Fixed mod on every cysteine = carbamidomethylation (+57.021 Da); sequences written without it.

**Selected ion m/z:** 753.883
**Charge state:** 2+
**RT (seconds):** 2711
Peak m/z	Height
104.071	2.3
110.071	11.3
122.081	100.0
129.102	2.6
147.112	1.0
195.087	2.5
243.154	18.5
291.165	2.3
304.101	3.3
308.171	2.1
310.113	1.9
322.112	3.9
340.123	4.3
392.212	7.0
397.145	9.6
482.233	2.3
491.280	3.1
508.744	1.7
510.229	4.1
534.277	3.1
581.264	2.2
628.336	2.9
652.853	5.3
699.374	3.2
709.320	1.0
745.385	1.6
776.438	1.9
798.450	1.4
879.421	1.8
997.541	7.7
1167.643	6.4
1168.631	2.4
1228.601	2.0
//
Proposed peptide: DSHGIAQVAHVTGSK (99%)
Mods: none
Chemical formula: C63H103N21O22
Explained intensity: 38%
Backbone bonds with an ion: 12 of 14
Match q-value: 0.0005
Assigned peaks: 147.112 (y1 +K), 291.165 (y3 +GS), 392.212 (y4 +T), 491.280 (y5 +V), 628.336 (y6 +H), 699.374 (y7 +A), 798.450 (y8 +V), 997.541 (y10 +AQ), 1167.643 (y12 +GI), 652.853 (y13++ +H), 340.123 (b3 +DSH), 397.145 (b4 +G), 510.229 (b5 +I), 581.264 (b6 +A), 709.320 (b7 +Q), 879.421 (b9 +VA), 508.744 (b10++ +H), 129.102 (y1-H2O), 322.112 (b3-H2O), 482.233 (a5), 308.171 (int. HGI), 110.071 (H immonium)

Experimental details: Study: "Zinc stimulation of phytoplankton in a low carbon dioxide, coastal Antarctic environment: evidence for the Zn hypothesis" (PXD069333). Sample details: organism: marine phytoplankton community (marine metagenome); material: seawater particulate biomass on GFF filter; setting: coastal Antarctic surface ocean, shipboard incubation; treatment: iron + zinc. Enzymatic digestion was performed using trypsin. Instrument for these spectra: Orbitrap Fusion.